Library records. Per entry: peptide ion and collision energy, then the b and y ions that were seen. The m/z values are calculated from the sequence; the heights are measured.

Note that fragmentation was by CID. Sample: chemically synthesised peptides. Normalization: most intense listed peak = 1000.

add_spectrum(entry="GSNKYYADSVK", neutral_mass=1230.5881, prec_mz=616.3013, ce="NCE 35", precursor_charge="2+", ions={845.404: (1000, "y7"), 682.341: (630, "y6"), 333.213: (300, "y3"), 899.389: (230, "b8"), 550.262: (190, "b5"), 519.277: (180, "y5"), 544.275: (180, "y9 2+"), 487.253: (110, "y8 2+"), 1085.490: (110, "b10"), 973.499: (100, "y8"), 448.240: (80, "y4"), 713.325: (80, "b6"), 387.199: (70, "b4"), 784.362: (50, "b7"), 587.791: (40, "y10 2+"), 986.421: (40, "b9"), 246.181: (20, "y2"), 1087.542: (20, "y9"), 259.104: (10, "b3"), 493.714: (10, "b9 2+")})

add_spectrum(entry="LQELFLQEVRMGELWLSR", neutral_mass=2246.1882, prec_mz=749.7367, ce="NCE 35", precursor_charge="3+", ions={1003.530: (1000, "y16 2+"), 882.467: (310, "y14 2+"), 939.009: (250, "y15 2+"), 808.932: (190, "y13 2+"), 574.306: (90, "y9 2+"), 623.840: (70, "y10 2+"), 688.361: (70, "y11 2+"), 843.948: (70, "b14 2+"), 561.314: (60, "y4"), 674.398: (60, "y5"), 787.406: (60, "b13 2+"), 242.150: (50, "b2"), 628.854: (50, "b10 2+"), 371.193: (40, "b3"), 722.884: (40, "b12 2+"), 993.529: (40, "b16 2+"), 484.277: (30, "b4"), 631.345: (30, "b5"), 860.462: (30, "y7"), 1037.046: (30, "b17 2+"), 375.235: (20, "y3"), 694.374: (20, "b11 2+"), 803.441: (20, "y6"), 872.488: (20, "b7"), 991.503: (20, "y8"), 1001.530: (20, "b8"), 1067.559: (20, "y17 2+"), 1100.599: (20, "b9"), 936.987: (10, "b15 2+"), 1256.700: (10, "b10")})

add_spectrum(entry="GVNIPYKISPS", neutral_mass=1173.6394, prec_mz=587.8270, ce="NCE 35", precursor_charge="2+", ions={791.430: (1000, "y7"), 972.551: (520, "b9"), 559.316: (460, "y10 2+"), 384.224: (390, "b4"), 535.306: (360, "b10 2+"), 203.103: (230, "y2"), 271.140: (230, "b3"), 885.519: (120, "b8"), 290.135: (60, "y3"), 486.779: (40, "b9 2+"), 481.277: (30, "b5"), 531.314: (30, "y5"), 396.219: (20, "y7 2+"), 443.263: (20, "b8 2+"), 452.761: (20, "y8 2+"), 509.782: (20, "y9 2+"), 694.377: (20, "y6"), 772.435: (20, "b7"), 904.514: (20, "y8"), 1018.557: (20, "y9")})

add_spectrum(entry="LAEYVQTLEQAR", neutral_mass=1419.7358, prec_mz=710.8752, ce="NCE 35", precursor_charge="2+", ions={845.448: (1000, "y7"), 503.257: (700, "y4"), 717.389: (440, "y6"), 944.516: (430, "y8"), 576.303: (370, "b5"), 616.341: (320, "y5"), 918.493: (260, "b8"), 374.215: (240, "y3"), 1107.579: (230, "y9"), 618.815: (210, "y10 2+"), 477.234: (150, "b4"), 1246.631: (140, "b11"), 805.409: (120, "b7"), 1047.536: (120, "b9"), 1175.594: (110, "b10"), 314.171: (90, "b3"), 246.156: (70, "y2"), 1236.622: (60, "y10"), 654.333: (40, "y11 2+"), 472.762: (20, "y8 2+"), 554.293: (20, "y9 2+"), 423.227: (10, "y7 2+")})

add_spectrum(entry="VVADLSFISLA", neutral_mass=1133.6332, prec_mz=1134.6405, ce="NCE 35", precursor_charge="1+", ions={1045.593: (1000, "b10"), 845.477: (745, "b8"), 932.509: (333, "b9"), 732.393: (216, "b7"), 498.292: (39, "b5"), 585.324: (39, "b6"), 750.440: (20, "y7"), 936.504: (20, "y9")})

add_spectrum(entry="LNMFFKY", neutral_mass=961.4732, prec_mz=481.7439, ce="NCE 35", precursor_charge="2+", ions={735.353: (1000, "y5"), 182.081: (846, "y1"), 781.407: (802, "b6"), 391.207: (681, "b6 2+"), 228.134: (659, "b2"), 604.313: (626, "y4"), 457.245: (494, "y3"), 310.176: (264, "y2"), 653.312: (264, "b5"), 359.175: (231, "b3"), 849.396: (165, "y6"), 506.243: (99, "b4"), 368.180: (88, "y5 2+"), 425.202: (55, "y6 2+")})

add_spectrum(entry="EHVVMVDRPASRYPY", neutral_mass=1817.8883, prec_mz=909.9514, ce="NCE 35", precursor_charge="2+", ions={1009.521: (1000, "y8"), 845.430: (580, "y14 2+"), 810.381: (340, "b7"), 853.420: (310, "y7"), 689.356: (290, "b12 2+"), 819.414: (210, "b14 2+"), 366.177: (180, "b3"), 770.888: (150, "b13 2+"), 695.354: (140, "b6"), 505.264: (130, "y8 2+"), 756.367: (130, "y6"), 966.483: (120, "b8"), 596.286: (110, "b5"), 677.832: (110, "y11 2+"), 465.246: (90, "b4"), 727.366: (60, "y12 2+"), 776.901: (40, "y13 2+"), 267.109: (30, "b2"), 279.134: (30, "y2"), 562.778: (30, "y9 2+"), 598.298: (30, "y4"), 685.330: (30, "y5"), 1124.548: (30, "y9"), 1134.572: (30, "b10"), 442.197: (20, "y3"), 612.312: (20, "y10 2+"), 1221.604: (20, "b11"), 1223.617: (20, "y10"), 1354.657: (20, "y11"), 1377.706: (20, "b12"), 483.745: (10, "b8 2+"), 1453.726: (10, "y12")})

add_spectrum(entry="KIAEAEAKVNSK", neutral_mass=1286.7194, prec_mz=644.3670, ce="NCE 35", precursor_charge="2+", ions={580.320: (1000, "y11 2+"), 1046.548: (542, "y10"), 523.777: (448, "y10 2+"), 846.468: (333, "y8"), 975.511: (188, "y9"), 775.431: (177, "y7"), 447.256: (156, "y4"), 1159.632: (146, "y11"), 348.188: (135, "y3"), 940.546: (135, "b9"), 571.314: (104, "b11 2+"), 575.351: (104, "y5"), 713.383: (104, "b7"), 841.478: (104, "b8"), 1054.589: (104, "b10"), 423.738: (83, "y8 2+"), 442.266: (83, "b4"), 513.303: (83, "b5"), 234.145: (73, "y2"), 1141.621: (52, "b11"), 242.186: (42, "b2"), 527.798: (42, "b10 2+"), 313.223: (31, "b3"), 488.259: (31, "y9 2+"), 470.777: (21, "b9 2+")})

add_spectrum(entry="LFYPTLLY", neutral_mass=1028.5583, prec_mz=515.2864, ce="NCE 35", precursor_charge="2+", ions={848.492: (1000, "b7"), 735.408: (605, "b6"), 182.081: (579, "y1"), 295.165: (369, "y2"), 606.350: (105, "y5"), 622.324: (105, "b5")})

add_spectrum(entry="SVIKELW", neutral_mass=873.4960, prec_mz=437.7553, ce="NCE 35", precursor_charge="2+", ions={670.413: (1000, "b6"), 205.097: (570, "y1"), 428.287: (530, "b4"), 318.181: (200, "y2"), 557.329: (190, "b5"), 394.239: (30, "y6 2+"), 187.108: (20, "b2"), 335.710: (20, "b6 2+"), 688.403: (20, "y5")})

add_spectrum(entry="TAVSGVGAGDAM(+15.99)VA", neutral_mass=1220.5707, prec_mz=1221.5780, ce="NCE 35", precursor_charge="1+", ions={1132.530: (1000, "b13"), 1033.462: (186, "b12"), 707.303: (175, "y8"), 815.389: (113, "b10"), 950.425: (103, "y11"), 806.371: (82, "y9"), 863.393: (72, "y10"), 650.281: (52, "y7"), 886.427: (52, "b11"), 515.282: (41, "b6"), 643.341: (41, "b8"), 407.196: (31, "y4"), 579.244: (21, "y6"), 1049.493: (21, "y12")})

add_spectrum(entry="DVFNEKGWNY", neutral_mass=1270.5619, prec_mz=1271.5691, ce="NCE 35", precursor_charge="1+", ions={976.452: (1000, "b8"), 1090.495: (630, "b9"), 605.257: (520, "b5"), 667.320: (480, "y5"), 790.373: (390, "b7"), 1156.542: (330, "y9"), 1057.474: (310, "y8"), 910.405: (200, "y7"), 796.362: (180, "y6"), 733.352: (160, "b6"), 476.214: (60, "b4"), 362.171: (10, "b3"), 482.203: (10, "y3")})

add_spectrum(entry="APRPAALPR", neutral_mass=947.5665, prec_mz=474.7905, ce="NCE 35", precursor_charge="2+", ions={624.383: (1000, "y6"), 677.409: (520, "b7"), 390.746: (170, "y7 2+"), 325.198: (160, "b3"), 564.325: (90, "b6"), 774.462: (80, "b8"), 175.119: (70, "y1"), 272.172: (60, "y2"), 456.293: (60, "y4"), 439.272: (50, "y8 2+"), 312.695: (40, "y6 2+"), 527.330: (30, "y5"), 211.629: (20, "b4 2+"), 385.256: (20, "y3"), 387.735: (20, "b8 2+"), 422.251: (20, "b4"), 169.097: (10, "b2"), 493.288: (10, "b5")})

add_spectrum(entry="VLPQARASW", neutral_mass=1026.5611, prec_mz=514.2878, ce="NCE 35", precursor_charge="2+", ions={408.212: (1000, "y7 2+"), 815.416: (120, "y7"), 823.478: (60, "b8"), 205.097: (40, "y1"), 213.160: (30, "b2"), 412.243: (10, "b8 2+"), 590.305: (10, "y5")})